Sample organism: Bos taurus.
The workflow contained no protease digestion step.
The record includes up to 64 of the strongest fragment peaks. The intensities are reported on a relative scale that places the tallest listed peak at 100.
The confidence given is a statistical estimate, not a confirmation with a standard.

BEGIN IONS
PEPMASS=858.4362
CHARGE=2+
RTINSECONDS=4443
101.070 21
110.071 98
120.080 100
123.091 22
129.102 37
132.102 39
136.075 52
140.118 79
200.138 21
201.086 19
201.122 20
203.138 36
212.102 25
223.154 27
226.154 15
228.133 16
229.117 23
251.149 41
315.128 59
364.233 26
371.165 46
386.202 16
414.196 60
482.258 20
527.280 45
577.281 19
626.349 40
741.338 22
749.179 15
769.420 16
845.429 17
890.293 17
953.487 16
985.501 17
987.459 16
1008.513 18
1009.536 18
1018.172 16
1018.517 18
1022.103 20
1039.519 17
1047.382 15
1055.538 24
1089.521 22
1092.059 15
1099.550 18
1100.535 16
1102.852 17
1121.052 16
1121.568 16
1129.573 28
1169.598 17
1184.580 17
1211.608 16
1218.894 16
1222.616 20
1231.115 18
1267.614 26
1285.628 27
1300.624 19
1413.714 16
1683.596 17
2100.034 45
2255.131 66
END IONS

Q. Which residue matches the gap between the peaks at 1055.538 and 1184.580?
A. The interval measures 129.042 and matches glutamate (E), residue mass 129.043.

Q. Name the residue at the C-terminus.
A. L/I, leucine or isoleucine.

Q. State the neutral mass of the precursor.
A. (m/z − 1.00728) × 2 = 1714.858 Da.

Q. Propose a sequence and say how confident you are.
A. GQEVIVNSDLETVEAL - 0.99

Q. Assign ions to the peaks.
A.
y1	132.102
y2	203.138
b3	315.128
b4	414.196
b5	527.280
b6	626.349
b10	1055.538
b11	1184.580
b12	1285.628
b12-H2O	1267.614
a4	386.202
immonium Q	101.070

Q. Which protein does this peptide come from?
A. Sortilin-related receptor (SORL1, A0AAA9TD06), residues 848 to 863.